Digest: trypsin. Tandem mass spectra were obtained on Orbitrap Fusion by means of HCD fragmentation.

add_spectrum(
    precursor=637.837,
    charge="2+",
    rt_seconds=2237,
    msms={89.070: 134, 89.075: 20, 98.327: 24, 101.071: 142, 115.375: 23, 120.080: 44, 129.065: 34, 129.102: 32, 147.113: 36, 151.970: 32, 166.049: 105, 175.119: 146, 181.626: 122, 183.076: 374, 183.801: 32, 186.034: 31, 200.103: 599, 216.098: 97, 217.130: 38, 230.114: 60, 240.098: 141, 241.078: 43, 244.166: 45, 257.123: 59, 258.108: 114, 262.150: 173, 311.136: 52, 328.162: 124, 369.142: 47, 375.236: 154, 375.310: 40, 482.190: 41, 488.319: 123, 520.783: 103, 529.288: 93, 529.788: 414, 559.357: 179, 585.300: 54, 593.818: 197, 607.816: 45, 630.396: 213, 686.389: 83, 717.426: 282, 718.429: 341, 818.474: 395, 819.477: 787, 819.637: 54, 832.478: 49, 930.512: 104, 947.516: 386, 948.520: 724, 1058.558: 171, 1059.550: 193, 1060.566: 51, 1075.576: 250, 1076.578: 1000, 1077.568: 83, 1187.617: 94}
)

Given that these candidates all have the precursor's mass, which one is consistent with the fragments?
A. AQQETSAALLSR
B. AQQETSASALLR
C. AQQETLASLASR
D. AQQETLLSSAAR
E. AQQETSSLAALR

Pick A, AQQETSAALLSR.

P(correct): 0.99
Annotation: 175.119 is y1; 262.150 is y2; 375.236 is y3; 488.319 is y4; 559.357 is y5; 630.396 is y6; 717.426 is y7; 818.474 is y8; 947.516 is y9; 1075.576 is y10; 200.103 is b2; 328.162 is b3; 1058.558 is y10-NH3; 529.288 is y10-H2O 2+; 183.076 is b2-NH3; 311.136 is b3-NH3; 230.114 is internal-SAA; 240.098 is internal-QE-H2O; 257.123 is internal-QQ; 258.108 is internal-QE; 101.071 is Q immonium